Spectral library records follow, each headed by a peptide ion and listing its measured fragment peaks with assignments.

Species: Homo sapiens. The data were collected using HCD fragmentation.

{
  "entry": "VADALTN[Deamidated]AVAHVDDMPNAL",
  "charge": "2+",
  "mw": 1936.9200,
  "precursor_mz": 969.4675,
  "msms": {"120.081": 20.3, "126.055": 6.6, "129.102": 6.2, "138.054": 16.4, "143.118": [10.3, "a2+"], "168.065": 6.3, "171.112": [18.5, "b2+"], "172.107": 5.5, "184.108": [7.4, "internal-PN-CO"], "185.127": [6.2, "y2-H2O+"], "187.070": [5.9, "internal-AD"], "204.086": 6.7, "212.102": [58.1, "internal-PN"], "219.148": 6.3, "258.107": [23.3, "internal-ADA"], "272.161": 6.2, "283.140": [44.5, "internal-PNA"], "286.139": [68.8, "b3+"], "317.182": [5.9, "y3+"], "329.179": [19.0, "a4+"], "343.197": 7.4, "357.176": [62.6, "b4+"], "371.191": [25.7, "internal-ADAL"], "372.224": 9.2, "396.222": [8.2, "y4-H2O+"], "397.208": [18.2, "y4-NH3+"], "414.233": [100.0, "y4+"], "440.215": 7.0, "442.265": [21.8, "a5+"], "458.218": 5.7, "470.258": [22.7, "b5+"], "545.279": [15.6, "y5+"], "553.295": [9.2, "b6-H2O+"], "669.264": 6.1, "697.325": [10.0, "b14++"], "757.368": [6.6, "b8+"], "768.321": 6.0, "827.460": 6.1, "828.461": 8.9, "895.426": 6.0, "924.393": 9.7, "952.471": 7.6, "954.396": 23.7, "1011.445": [6.5, "y9+"], "1055.448": 19.4, "1065.469": [9.6, "y10-NH3+"], "1071.509": 9.2, "1082.482": [18.9, "y10+"], "1089.543": 6.0, "1140.053": 8.3, "1236.528": 8.9, "1252.583": [9.6, "y12+"], "1266.520": 6.9, "1337.578": 8.8, "1350.581": [7.1, "y13-NH3+"], "1367.614": [47.4, "y13+"], "1393.631": 28.2, "1450.640": [18.9, "y14-H2O+"], "1468.678": [68.7, "y14+"], "1469.651": 24.3, "1496.668": 20.9, "1524.702": [65.1, "b15+"], "1525.686": 22.0, "1581.724": 18.7}
}
Confidence: secure

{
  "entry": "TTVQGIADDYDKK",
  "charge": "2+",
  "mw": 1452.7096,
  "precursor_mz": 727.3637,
  "msms": {"110.071": 17.9, "120.081": 23.4, "129.102": [73.7, "y1-H2O+"], "130.086": [42.3, "y1-NH3+"], "136.076": [55.2, "imm(Y)"], "147.113": [29.4, "y1+"], "157.098": 20.2, "173.128": 16.5, "175.108": [31.9, "a2+"], "175.119": 23.3, "175.639": 14.6, "185.092": [68.3, "b2-H2O+"], "203.102": [76.3, "b2+"], "211.108": 16.6, "228.135": 34.4, "235.108": 45.9, "244.093": 16.9, "244.130": 15.5, "246.157": 35.3, "263.103": 90.7, "275.208": [47.9, "y2+"], "284.160": [57.0, "b3-H2O+"], "285.157": [14.5, "internal-VQG"], "299.138": 10.7, "299.172": [11.9, "internal-QGI"], "302.098": [15.9, "internal-ADD"], "328.166": 11.3, "357.176": [15.7, "internal-GIAD"], "383.173": [10.5, "y6-H2O++"], "390.234": [15.2, "y3+"], "394.143": 33.2, "402.085": 14.0, "426.145": 10.3, "509.522": 11.5, "514.519": 12.9, "533.740": 10.8, "553.296": [23.8, "y4+"], "562.286": 15.7, "583.233": 18.9, "588.310": 43.2, "589.312": 48.2, "648.290": 36.1, "668.319": [24.6, "y5+"], "689.591": 11.9, "712.316": 11.2, "783.344": [22.4, "y6+"], "785.344": 29.8, "817.366": 29.2, "818.369": 35.3, "853.283": 11.3, "854.392": [48.1, "y7+"], "930.395": 12.1, "930.651": 10.3, "945.428": 12.1, "946.423": 22.4, "1024.473": 100.0, "1058.502": 11.1, "1134.516": 18.3, "1135.499": 50.6, "1140.961": 10.7, "1152.522": 27.4, "1157.835": 10.7, "1175.479": 16.1, "1322.366": 10.7}
}
Confidence: secure

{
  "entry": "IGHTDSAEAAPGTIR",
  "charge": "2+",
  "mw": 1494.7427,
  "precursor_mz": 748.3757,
  "msms": {"110.071": [71.4, "imm(H)"], "129.102": 2.2, "138.066": 2.5, "156.076": 2.4, "175.119": [23.3, "y1+"], "193.108": 2.7, "195.087": [15.5, "internal-GH"], "230.076": 3.2, "239.113": [20.3, "internal-HT"], "252.120": 1.8, "268.115": 2.0, "280.176": [2.5, "a3+"], "288.203": [3.3, "y2+"], "290.160": [12.2, "b3-H2O+"], "296.135": [2.6, "internal-GHT"], "308.170": [62.8, "b3+"], "336.130": [2.3, "internal-HTD-H2O"], "354.140": [6.6, "internal-HTD"], "363.218": 1.8, "365.193": 6.1, "391.205": [3.3, "b4-H2O+"], "409.217": [22.6, "b4+"], "411.163": [2.6, "internal-GHTD"], "446.270": [2.5, "y4+"], "506.237": [9.9, "b5-H2O+"], "524.245": [20.0, "b5+"], "526.299": [3.7, "y5-NH3+"], "542.267": 2.7, "543.323": [77.1, "y5+"], "565.268": 2.1, "593.264": [8.4, "b6-H2O+"], "611.278": [7.6, "b6+"], "614.264": 2.3, "614.359": [33.5, "y6+"], "645.316": 2.7, "646.297": 2.2, "654.318": [77.4, "y13-H2O++"], "663.323": [78.1, "y13++"], "665.303": 2.7, "674.321": 10.1, "682.311": [11.8, "b7+"], "682.829": [23.6, "y14-H2O++"], "685.396": [46.3, "y7+"], "691.835": [26.2, "y14++"], "698.266": 2.2, "730.365": 13.1, "739.371": [100.0, "prec-H2O++"], "746.386": 10.6, "757.227": 1.9, "769.302": 3.6, "783.335": 2.1, "793.347": [6.3, "b8-H2O+"], "811.357": [11.8, "b8+"], "814.437": [36.6, "y8+"], "840.340": 3.1, "864.386": [3.3, "b9-H2O+"], "882.388": [13.6, "b9+"], "885.478": [27.8, "y9+"], "935.421": [6.8, "b10-H2O+"], "953.433": [25.0, "b10+"], "972.506": [48.1, "y10+"], "1087.534": [57.9, "y11+"], "1170.566": [7.3, "y12-H2O+"], "1188.581": [73.8, "y12+"]}
}
Confidence: secure